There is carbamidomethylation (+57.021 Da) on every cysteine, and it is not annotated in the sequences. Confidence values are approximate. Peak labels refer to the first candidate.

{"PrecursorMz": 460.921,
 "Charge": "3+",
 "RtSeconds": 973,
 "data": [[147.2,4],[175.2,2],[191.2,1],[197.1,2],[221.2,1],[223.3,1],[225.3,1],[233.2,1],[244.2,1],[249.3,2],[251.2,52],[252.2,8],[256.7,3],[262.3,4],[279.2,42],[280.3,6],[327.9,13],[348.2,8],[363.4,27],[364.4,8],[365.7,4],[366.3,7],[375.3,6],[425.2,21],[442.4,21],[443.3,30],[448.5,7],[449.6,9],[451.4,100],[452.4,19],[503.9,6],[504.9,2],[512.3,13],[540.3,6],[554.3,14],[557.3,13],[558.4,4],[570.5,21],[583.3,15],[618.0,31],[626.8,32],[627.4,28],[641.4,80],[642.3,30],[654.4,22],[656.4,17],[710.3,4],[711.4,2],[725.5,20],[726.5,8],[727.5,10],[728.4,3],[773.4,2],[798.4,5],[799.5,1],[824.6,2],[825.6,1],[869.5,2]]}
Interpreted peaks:
ion	m/z
y1	147.2
y2	262.3
y3	375.3
y4	512.3
y4 2+	256.7
y5	583.3
y6	654.4
y6 2+	327.9
y7	725.5
y7 2+	363.4
y8	824.6
y9 2+	448.5
y11 2+	570.5
y12 2+	626.8
b5	557.3
b5 2+	279.2
b6	656.4
b7	727.5
b8	798.4
b9	869.5
b12 2+	618.0
b5-NH3	540.3
b5 isotope	558.4
y7 isotope	726.5
b7 isotope	728.4
b8 isotope	799.5
y8 isotope	825.6
Top candidate: KLDEAVAAAHLDK
Confidence: confident, 99%
Chemical formula: C60H101N17O20
Share of listed intensity explained: 41%
Bonds covered: 11 of 12
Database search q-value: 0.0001
Measured neutral mass: 1379.741 Da

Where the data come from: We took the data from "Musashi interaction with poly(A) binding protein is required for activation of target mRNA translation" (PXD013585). The sample originates from Xenopus laevis. Enzyme: trypsin. MS instrument: LTQ Orbitrap Velos. Fragment tolerance: 0.5 m/z.